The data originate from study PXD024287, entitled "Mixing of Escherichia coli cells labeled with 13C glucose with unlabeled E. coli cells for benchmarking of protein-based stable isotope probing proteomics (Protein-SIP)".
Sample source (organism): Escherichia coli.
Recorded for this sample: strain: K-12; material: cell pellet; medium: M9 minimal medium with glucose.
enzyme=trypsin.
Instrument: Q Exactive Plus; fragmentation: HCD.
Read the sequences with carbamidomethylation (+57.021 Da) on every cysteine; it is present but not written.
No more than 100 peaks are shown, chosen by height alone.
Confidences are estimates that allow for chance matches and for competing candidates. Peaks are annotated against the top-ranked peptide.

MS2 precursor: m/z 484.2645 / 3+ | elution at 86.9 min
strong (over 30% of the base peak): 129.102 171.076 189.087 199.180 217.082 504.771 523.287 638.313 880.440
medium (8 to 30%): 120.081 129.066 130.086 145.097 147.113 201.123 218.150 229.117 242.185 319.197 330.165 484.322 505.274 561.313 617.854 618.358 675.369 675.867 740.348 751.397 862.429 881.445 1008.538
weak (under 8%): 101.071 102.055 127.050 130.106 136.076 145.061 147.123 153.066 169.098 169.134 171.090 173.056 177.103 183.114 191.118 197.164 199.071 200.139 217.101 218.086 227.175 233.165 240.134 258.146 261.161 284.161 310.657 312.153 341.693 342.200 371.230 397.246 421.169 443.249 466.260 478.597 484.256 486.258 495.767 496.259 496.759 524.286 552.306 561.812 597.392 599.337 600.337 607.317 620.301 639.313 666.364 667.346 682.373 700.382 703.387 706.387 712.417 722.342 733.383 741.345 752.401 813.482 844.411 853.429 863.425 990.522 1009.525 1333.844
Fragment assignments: 147.113 y1 +K; 218.150 y2 +A; 319.197 y3 +T; 466.260 y4 +F; 523.287 y5 +G; 638.313 y6 +D; 751.397 y7 +L; 880.440 y8 +E; 1008.538 y9 +K; 504.771 y9(2+); 561.313 y10(2+) +L; 617.854 y11(2+) +L; 675.369 y12(2+) +D; 217.082 b2 +TD; 330.165 b3 +L; 443.249 b4 +L; 700.382 b6 +KE; 129.102 y1-H2O; 130.086 y1-NH3; 200.139 y2-H2O; 201.123 y2-NH3; 620.301 y6-H2O; 310.657 y6-H2O(2+); 733.383 y7-H2O; 862.429 y8-H2O; 990.522 y9-H2O; 495.767 y9-H2O(2+); 496.259 y9-NH3(2+); 552.306 y10-H2O(2+); 666.364 y12-H2O(2+); 199.071 b2-H2O; 312.153 b3-H2O; 682.373 b6-H2O; 341.693 b6-H2O(2+); 189.087 a2; 145.061 DG-CO internal; 173.056 DG internal; 199.180 LL-CO internal; 227.175 LL internal; 229.117 DL internal; 240.134 KE-H2O internal; 242.185 LK internal; 258.146 KE internal; 342.200 DLL internal; 371.230 LKE internal; 421.169 DGFT internal; 486.258 KELD internal; 102.055 Imm-E; 120.081 Imm-F; 130.106 y1-H2O 13C; 218.086 b2 13C; 496.759 y9-NH3(2+) 13C; 505.274 y9(2+) 13C; 524.286 y5 13C; 561.812 y10(2+) 13C; 618.358 y11(2+) 13C; 639.313 y6 13C; 675.867 y12(2+) 13C; 752.401 y7 13C; 881.445 y8 13C
Interpretation: TDLLKELDGFTAK
Confidence in the match: 99%
Mods: none
Elemental formula: C65H107N15O22
Monoisotopic mass: 1449.7715 Da
Mass error: +0.1 ppm
Share of listed intensity explained: 80%
Protein: Glutamate synthase [NADPH] large chain (gltB, P09831)
Residues: 1166-1178
Species: Escherichia coli